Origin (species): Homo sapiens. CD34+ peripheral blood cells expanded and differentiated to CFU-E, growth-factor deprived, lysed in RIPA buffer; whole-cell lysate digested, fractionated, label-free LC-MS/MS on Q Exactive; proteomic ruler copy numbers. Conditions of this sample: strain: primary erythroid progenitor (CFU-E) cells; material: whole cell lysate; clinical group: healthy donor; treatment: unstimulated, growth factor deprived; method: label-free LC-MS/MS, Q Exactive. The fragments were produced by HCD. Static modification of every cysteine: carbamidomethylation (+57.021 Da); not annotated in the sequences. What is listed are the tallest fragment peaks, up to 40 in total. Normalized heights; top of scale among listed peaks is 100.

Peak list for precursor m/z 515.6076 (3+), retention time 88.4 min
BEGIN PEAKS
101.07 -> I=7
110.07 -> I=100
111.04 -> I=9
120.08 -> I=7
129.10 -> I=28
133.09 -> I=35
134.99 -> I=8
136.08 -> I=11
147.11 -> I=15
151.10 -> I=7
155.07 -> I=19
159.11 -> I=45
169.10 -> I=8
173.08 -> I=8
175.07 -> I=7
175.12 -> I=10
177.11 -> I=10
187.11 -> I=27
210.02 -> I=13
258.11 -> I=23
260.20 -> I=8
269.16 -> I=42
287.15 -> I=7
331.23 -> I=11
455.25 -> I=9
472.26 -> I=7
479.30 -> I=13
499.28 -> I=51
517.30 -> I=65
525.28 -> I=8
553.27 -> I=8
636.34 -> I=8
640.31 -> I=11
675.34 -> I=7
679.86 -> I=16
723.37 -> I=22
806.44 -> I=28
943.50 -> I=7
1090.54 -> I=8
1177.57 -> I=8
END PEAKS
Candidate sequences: {"VSSSIQHPETPLHI": 0.99}
Cleavages seen: 7 of 13
Protein: RNA-binding protein NOB1 (NOB1, Q9ULX3)
Residues: 112-125
Species: Homo sapiens
Observed mass: 1543.801 Da
Residues the ladder does not order: S4-Q6, P8-T10, P11-L12, H13-I14
Marked peaks:
- immonium H, 110.07
- a2, 159.11
- y2, 269.16
- y7, 806.44
- b2, 187.11
- y13^2+, 723.37
- y12^2+, 679.86
- y4, 479.30
- y11^2+, 636.34
- b2-H2O, 169.10
- y8, 943.50
- immonium Q, 101.07
- int(PETPLH), 675.34
- int(SS), 175.07